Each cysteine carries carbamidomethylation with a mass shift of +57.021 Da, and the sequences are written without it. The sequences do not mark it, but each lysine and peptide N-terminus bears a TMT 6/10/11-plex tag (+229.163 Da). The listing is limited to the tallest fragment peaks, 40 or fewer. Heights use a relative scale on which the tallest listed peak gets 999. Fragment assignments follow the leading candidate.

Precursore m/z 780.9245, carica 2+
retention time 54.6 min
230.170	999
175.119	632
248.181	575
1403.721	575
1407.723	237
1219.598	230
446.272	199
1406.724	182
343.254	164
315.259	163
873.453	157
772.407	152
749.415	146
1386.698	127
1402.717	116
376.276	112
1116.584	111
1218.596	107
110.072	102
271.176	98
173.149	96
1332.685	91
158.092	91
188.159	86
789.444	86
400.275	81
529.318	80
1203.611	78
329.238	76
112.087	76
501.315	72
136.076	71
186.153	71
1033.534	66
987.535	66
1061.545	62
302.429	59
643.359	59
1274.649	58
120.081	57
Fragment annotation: 175.119 y_1 +R; 446.272 y_4 +SAL; 789.444 y_7 +TIE; 1218.596 y_11; 343.254 b_1 +L; 400.275 b_2 +G; 529.318 b_3 +E; 643.359 b_4 +N; 772.407 b_5 +E; 873.453 b_6 +T; 158.092 y_1-NH3; 271.176 y_2-NH3; 315.259 a_1; 112.087 immonium R-NH3; 230.170 intact tag
Putative peptide: LGENETIESALR 0.99
Error: -0.9 ppm
Share of listed intensity explained: 47%
Bonds covered: 8 of 11
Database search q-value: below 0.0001
From protein: Small ribosomal subunit protein bS21 (rpsU, Q31MB5)
Organism: Synechococcus elongatus
Observed mass: 1559.834 Da
Residues whose order the peaks leave open: I7-E8, S9-L11

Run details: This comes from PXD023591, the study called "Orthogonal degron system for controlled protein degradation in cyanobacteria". Organism of origin: Synechococcus elongatus PCC 7942 = FACHB-805. Conditions of this sample: strain: PCC 7942; method: TMT labelling, nanoLC-MS/MS Q Exactive HF-X, HCD DDA; mixed conditions: uninduced, 2 h induced, 4 h induced degron system (3 replicates each). Protein digestion was performed with trypsin.